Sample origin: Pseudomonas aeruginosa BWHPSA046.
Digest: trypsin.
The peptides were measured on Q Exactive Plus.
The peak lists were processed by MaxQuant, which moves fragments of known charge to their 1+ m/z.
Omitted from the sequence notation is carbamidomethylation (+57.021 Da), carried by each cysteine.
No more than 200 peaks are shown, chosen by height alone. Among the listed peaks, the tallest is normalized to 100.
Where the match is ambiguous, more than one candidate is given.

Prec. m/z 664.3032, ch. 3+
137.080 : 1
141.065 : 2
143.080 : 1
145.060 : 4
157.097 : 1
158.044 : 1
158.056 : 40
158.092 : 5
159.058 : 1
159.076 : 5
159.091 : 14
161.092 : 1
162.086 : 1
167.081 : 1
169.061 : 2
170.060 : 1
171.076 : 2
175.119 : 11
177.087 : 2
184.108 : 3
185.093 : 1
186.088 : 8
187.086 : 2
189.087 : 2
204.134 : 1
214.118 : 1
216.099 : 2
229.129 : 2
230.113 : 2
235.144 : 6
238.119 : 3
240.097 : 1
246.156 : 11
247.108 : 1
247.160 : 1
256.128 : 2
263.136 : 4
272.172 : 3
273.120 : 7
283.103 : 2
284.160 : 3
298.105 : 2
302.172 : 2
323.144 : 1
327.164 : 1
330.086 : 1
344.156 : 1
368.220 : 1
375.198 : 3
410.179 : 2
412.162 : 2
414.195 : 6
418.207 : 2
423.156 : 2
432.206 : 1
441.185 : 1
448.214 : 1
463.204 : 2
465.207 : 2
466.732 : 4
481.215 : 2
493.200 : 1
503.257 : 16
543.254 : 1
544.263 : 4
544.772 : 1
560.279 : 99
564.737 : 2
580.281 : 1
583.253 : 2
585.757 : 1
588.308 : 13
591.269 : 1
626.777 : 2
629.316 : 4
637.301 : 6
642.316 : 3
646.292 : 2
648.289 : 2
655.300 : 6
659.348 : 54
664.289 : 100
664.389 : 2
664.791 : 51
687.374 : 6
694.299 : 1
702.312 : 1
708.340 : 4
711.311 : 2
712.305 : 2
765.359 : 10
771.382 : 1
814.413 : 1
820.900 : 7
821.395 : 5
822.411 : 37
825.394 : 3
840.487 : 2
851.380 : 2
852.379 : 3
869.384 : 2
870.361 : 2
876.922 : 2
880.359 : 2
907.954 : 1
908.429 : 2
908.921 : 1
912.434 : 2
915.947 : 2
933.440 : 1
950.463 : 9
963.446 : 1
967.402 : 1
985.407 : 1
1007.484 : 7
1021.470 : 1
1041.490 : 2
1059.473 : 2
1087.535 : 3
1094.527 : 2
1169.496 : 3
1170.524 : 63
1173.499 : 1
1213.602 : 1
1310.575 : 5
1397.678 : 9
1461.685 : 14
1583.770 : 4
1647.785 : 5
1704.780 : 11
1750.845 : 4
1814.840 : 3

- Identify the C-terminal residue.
  Arginine, symbol R.

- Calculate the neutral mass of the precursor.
  In daltons, 1989.888, from (m/z − 1.00728) × 3.

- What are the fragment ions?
  175.119 is y1; 418.207 is y3; 659.348 is y5; 822.411 is y6; 950.463 is y7; 1087.535 is y8; 544.263 is y8 2+; 629.316 is y10 2+; 1461.685 is y12; 1647.785 is y13; 1704.780 is y14; 159.076 is b2; 344.156 is b4; 1041.490 is b10; 1169.496 is b11; 158.092 is y1-NH3; 642.316 is y5-NH3; 933.440 is y7-NH3; 466.732 is y7-H2O 2+; 694.299 is y11-NH3 2+; 1397.678 is y12-CH4SO; 1583.770 is y13-CH4SO; 1814.840 is y15-H2O; 907.954 is y15-H2O 2+; 908.429 is y15-NH3 2+; 141.065 is b2-H2O; 273.120 is int SQG; 159.091 is immonium W; 544.772 is y8 2+ isotope; 908.921 is y15-NH3 2+ isotope

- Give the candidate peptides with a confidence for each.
  ASQGWGM[+15.9949]GIHQYQLNER
Conf.: highly likely
Other candidates: nothing close

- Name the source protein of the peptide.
  Amidotransferase (guaA_1, A0A0C7CWM5), residues 115 to 131 (other genes whose proteins hold it: 3).

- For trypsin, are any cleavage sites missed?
  The peptide contains none.